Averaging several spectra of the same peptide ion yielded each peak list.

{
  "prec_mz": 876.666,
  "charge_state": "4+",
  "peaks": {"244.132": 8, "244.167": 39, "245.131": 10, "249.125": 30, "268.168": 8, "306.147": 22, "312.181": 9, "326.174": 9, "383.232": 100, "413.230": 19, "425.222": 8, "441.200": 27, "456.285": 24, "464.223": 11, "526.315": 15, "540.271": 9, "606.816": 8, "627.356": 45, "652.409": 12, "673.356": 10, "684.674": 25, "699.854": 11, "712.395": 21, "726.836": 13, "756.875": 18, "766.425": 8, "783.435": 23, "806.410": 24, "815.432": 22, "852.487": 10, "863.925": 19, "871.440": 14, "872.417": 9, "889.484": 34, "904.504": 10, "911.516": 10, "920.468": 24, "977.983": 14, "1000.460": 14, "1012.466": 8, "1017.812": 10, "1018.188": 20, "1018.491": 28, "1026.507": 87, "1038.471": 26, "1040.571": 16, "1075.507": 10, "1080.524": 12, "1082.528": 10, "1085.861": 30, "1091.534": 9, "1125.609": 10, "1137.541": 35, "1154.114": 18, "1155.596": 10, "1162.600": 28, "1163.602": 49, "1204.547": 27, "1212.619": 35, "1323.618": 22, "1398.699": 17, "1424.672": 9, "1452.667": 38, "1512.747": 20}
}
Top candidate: TFGFGAGREDVWEPDLDVNWGDEKAWLTHR
Assignment confidence: secure
Mods: none
Chemical formula: C159H223N43O48
Theoretical neutral mass: 3502.6331 Da
Protein match: Catalase-peroxidase (katG, P13029)
Protein positions: 178-207
Stretches of unproven order: T1-F2, F4-D10, E23-K24, H29-R30
Peaks accounted for:
249.125 b2
306.147 b3
312.181 y2
326.174 int PDL
413.230 y3
441.200 int PDLD
526.315 y4
540.271 int PDLDV
606.816 y10(2+)
684.674 y17(3+)
699.854 y11(2+)
712.395 y5
726.836 b13(2+)
756.875 y12(2+)
783.435 y6
806.410 y13(2+)
863.925 y14(2+)
872.417 precursor-NH3(4+)
920.468 y15(2+)
977.983 y16(2+)
1026.507 y17(2+)
1038.471 b10
1040.571 y8
1085.861 y28(3+)
1137.541 b11
1155.596 y9
1212.619 y10
1323.618 b12
1398.699 y11
1424.672 y23-H2O(2+)
1452.667 b13
1512.747 y12

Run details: Material from Escherichia coli was analysed. Fragmentation was done with HCD.